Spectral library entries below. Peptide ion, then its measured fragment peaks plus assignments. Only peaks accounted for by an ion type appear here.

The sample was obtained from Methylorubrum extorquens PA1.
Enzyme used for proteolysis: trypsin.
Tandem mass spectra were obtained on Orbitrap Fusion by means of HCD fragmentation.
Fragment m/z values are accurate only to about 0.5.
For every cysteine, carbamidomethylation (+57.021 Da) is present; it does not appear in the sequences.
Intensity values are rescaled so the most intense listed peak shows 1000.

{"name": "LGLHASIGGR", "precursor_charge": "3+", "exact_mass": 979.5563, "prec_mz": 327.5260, "peaks": [[110.22, 436, "imm. H"], [158.06, 216, "y1-NH3"], [175.01, 1000, "y1"], [232.20, 69, "y2"], [289.11, 360, "y3"], [290.09, 426, "b6(2+) or y9(3+)"], [340.31, 156, "y7-H2O(2+)"], [349.31, 517, "y7(2+)"], [402.30, 161, "y4"], [472.27, 65, "y5-NH3"], [489.30, 613, "y5"], [490.34, 199, "y5+i"], [542.31, 96, "y6-H2O"], [560.32, 841, "y6"], [697.49, 73, "y7"]]}
Chance of being right: 99%

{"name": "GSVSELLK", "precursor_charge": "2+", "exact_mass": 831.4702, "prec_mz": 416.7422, "peaks": [[117.23, 259, "a2"], [127.21, 58, "b2-H2O"], [129.19, 176, "y1-H2O"], [145.16, 196, "b2"], [147.03, 382, "y1"], [216.14, 139, "a3"], [226.08, 144, "b3-H2O"], [242.16, 60, "y2-H2O"], [260.15, 270, "y2"], [344.96, 104, "y6(2+)"], [373.23, 118, "y3"], [407.70, 87, "parent-H2O(2+)"], [442.20, 52, "b5-H2O"], [502.33, 105, "y4"], [589.43, 1000, "y5"], [590.39, 323, "y5+i"], [688.55, 230, "y6"], [689.57, 86, "y6+i"]]}
Chance of being right: 99%

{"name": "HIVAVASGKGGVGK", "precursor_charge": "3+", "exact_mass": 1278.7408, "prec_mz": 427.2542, "peaks": [[129.08, 1000, "y1-H2O"], [223.15, 491, "a2"], [251.18, 565, "b2"], [303.28, 176, "y3"], [345.20, 256, "y8(2+)"], [380.65, 417, "y9(2+)"], [417.25, 353, "y5"], [421.32, 686, "b4"], [422.34, 191, "b4+i"], [430.18, 144, "y10(2+)"], [465.74, 232, "y11(2+)"], [489.18, 173, "b11(2+)"], [515.34, 164, "y12(2+)"], [520.28, 193, "b5"], [591.36, 251, "b6"], [602.50, 211, "y7"], [689.51, 260, "y8"], [760.43, 380, "y9"]]}
Chance of being right: 99%

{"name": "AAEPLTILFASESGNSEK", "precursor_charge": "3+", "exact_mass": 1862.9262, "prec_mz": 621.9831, "peaks": [[115.23, 409, "a2"], [120.14, 1000, "imm. F"], [129.23, 214, "y1-H2O"], [143.07, 598, "b2"], [311.28, 263, "y6(2+)"], [534.29, 276, "y5"], [696.33, 307, "b7"], [750.36, 305, "y7"], [751.43, 359, "b15(2+)"], [837.37, 968, "y8"], [838.53, 273, "y8+i"], [908.57, 306, "y9"]]}
Chance of being right: 99%